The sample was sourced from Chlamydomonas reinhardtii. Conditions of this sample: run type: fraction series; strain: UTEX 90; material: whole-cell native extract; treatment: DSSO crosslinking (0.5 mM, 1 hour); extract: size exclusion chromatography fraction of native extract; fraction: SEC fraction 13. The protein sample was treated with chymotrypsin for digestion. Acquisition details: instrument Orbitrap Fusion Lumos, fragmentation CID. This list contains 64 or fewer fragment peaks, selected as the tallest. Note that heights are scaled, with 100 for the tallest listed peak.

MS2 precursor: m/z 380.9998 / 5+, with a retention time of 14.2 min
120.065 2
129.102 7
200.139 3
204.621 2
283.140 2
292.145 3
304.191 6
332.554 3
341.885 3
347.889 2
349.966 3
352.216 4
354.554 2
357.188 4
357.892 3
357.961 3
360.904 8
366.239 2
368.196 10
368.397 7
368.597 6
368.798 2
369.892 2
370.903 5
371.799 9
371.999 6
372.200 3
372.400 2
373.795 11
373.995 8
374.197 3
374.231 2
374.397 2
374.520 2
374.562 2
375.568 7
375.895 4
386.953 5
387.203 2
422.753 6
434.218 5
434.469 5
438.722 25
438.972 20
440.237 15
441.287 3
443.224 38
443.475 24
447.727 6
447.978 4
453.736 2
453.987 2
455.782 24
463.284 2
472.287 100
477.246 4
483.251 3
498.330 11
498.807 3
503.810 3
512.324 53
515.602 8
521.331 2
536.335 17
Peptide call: unknown
Measured neutral mass: 1899.963 Da